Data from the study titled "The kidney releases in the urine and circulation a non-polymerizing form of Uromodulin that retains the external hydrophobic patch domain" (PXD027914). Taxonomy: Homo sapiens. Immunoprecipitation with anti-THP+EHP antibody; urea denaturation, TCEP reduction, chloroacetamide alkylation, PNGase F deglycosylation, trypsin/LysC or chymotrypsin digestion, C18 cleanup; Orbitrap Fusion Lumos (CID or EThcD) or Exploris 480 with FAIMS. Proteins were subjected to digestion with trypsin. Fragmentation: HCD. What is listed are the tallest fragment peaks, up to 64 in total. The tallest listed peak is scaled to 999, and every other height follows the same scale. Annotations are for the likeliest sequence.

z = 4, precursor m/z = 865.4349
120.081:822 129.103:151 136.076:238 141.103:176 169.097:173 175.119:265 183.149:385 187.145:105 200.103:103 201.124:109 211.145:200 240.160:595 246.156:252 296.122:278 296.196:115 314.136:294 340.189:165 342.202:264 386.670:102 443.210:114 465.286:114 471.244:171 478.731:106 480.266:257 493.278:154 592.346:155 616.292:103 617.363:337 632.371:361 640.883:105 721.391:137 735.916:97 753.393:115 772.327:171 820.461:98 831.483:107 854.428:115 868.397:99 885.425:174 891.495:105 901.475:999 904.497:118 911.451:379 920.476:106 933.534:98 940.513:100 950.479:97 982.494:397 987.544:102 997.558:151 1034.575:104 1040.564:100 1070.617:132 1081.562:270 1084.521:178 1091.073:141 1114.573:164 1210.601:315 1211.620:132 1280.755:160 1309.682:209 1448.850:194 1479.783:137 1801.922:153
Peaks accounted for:
y1	175.119
y2	246.156
y4	480.266
y6	753.393
y7	854.428
y8	911.451
y9	982.494
y10	1081.562
y11	1210.601
y12	1309.682
y14	1479.783
y18	1801.922
y18++	901.475
y22++	1114.573
b7	772.327
b8	885.425
b10	1084.521
b8-NH3	868.397
int(PA-CO)	141.103
int(PA)	169.097
int(LP-CO)	183.149
int(AQ)	200.103
int(LP)	211.145
int(PDT-H2O)	296.122
int(PDT)	314.136
int(LVE)	342.202
int(PGPAGL)	493.278
imm. F	120.081
Sequence: C[Carbamidomethyl]PETLNGLAQFPDTLPGPAGLVEVAGTC[Carbamidomethyl]LPHAR - 99%
Calculated monoisotopic mass: 3457.7122 Da; Intensity explained: 58%; Cleavages seen: 16 of 32; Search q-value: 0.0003; Taxon: Homo sapiens; Order not shown by the fragments: C1-G7, A9-Q10, P12-L15, P16-A19, G20-L21, C28-L29, P30-H31